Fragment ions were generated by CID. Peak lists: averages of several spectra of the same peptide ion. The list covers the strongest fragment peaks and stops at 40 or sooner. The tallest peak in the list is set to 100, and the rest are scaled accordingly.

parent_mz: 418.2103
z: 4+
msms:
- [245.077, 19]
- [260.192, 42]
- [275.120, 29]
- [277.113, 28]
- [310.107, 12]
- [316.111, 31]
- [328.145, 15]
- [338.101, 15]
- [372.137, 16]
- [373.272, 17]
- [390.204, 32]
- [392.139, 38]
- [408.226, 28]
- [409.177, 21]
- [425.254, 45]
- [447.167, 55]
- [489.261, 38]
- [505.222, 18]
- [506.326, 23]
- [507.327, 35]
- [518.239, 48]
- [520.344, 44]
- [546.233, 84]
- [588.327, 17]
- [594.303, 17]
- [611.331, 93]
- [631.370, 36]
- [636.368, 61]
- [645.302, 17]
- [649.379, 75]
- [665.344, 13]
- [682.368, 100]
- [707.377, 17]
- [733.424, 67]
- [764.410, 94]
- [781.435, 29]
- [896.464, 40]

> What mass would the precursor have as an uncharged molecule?
The expression (m/z − 1.00728) × 4 evaluates to 1668.812 Da.

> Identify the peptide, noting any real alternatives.
HHDGVVEDVAWHLR
Match probability: 99%

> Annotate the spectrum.
y3 +HLR at 425.254, y4 +W at 611.331, y5 +A at 682.368, y6 +V at 781.435, y7 +D at 896.464, b2 +HH at 275.120, b4 +DG at 447.167, b5 +V at 546.233, b6 +V at 645.302, y3-NH3 at 408.226, y4-NH3 at 594.303, y5-NH3 at 665.344, y6-NH3 at 764.410, b3-H2O at 372.137, a5 at 518.239, ED internal at 245.077, HDG internal at 310.107, HDGV internal at 409.177